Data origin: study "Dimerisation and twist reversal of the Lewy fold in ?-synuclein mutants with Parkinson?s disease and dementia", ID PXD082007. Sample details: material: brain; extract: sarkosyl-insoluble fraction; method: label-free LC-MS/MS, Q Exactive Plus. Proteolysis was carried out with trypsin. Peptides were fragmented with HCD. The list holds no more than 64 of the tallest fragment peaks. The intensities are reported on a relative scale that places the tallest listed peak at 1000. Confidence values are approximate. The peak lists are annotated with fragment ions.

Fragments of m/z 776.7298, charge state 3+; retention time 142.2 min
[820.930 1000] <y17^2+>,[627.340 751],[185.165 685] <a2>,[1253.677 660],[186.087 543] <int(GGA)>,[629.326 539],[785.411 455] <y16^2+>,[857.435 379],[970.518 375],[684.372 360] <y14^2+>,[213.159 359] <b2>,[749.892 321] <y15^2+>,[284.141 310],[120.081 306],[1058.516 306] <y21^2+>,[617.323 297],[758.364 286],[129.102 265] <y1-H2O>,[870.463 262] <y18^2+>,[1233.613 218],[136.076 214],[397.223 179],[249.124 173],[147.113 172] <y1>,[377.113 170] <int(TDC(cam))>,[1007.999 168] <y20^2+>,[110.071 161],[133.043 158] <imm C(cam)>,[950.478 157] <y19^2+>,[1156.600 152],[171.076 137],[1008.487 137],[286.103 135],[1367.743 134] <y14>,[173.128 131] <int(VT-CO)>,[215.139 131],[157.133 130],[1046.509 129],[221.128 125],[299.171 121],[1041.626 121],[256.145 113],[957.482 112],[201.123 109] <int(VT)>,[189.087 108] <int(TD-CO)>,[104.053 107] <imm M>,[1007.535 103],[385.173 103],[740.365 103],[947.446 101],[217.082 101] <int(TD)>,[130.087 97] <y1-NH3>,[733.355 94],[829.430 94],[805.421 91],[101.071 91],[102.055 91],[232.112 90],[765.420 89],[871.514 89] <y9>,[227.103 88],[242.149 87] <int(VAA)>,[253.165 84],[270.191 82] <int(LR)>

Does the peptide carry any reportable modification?
Yes - carbamidomethylation on C5.

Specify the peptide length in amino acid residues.
23 amino acid residues.

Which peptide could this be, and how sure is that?
1. LVTDC(cam)VAAMNPDAVLRVGGAGNK (confidence 99%)

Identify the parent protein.
3'(2'),5'-bisphosphate nucleotidase 1 (BPNT1, O95861), residues 202 to 224.